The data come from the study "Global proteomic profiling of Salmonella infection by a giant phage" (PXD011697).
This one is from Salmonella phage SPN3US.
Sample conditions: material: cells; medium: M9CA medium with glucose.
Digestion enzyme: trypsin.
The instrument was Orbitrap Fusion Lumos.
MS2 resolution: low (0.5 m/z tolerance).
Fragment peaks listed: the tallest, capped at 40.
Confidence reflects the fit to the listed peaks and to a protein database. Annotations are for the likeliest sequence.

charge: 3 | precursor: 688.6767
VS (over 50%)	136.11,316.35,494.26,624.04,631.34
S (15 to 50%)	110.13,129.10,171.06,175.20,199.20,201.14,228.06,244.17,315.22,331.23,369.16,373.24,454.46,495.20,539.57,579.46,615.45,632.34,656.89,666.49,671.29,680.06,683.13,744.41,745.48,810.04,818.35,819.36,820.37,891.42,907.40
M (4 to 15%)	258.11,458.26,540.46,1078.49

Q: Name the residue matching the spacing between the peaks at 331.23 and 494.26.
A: Gap: 163.03 | Match: tyrosine (Y) | Residue mass: 163.06

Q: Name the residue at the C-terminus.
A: Arginine (R).

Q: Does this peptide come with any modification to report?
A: Modifications to report: none.

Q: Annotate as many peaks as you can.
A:
- 110.13: immonium H
- 136.11: immonium Y
- 175.20: y1
- 228.06: b3-H2O
- 315.22: b4-H2O
- 316.35: y5++
- 331.23: y3
- 454.46: y7++
- 458.26: b9++
- 494.26: y4
- 495.20: y4 isotope
- 579.46: b12++
- 624.04: y11++
- 631.34: y5
- 632.34: y5 isotope
- 744.41: y6
- 810.04: y14++
- 818.35: b8
- 819.36: b8 isotope
- 907.40: y7
- 1078.49: y9

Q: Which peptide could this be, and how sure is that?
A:
#1 GSTSLKEDPAGNYIHYGVR, probability 0.99

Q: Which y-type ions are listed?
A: y1, y3, y4, y5, y6, y7, y9, y11 and y14.

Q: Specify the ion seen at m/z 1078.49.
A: The annotation at m/z 1078.49 is y9, which stands for the last 9 residues (GNYIHYGVR), charge 1+.

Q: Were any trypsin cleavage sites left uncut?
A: The chain stayed uncut after K6, which makes 1.

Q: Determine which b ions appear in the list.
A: b8, b9 and b12.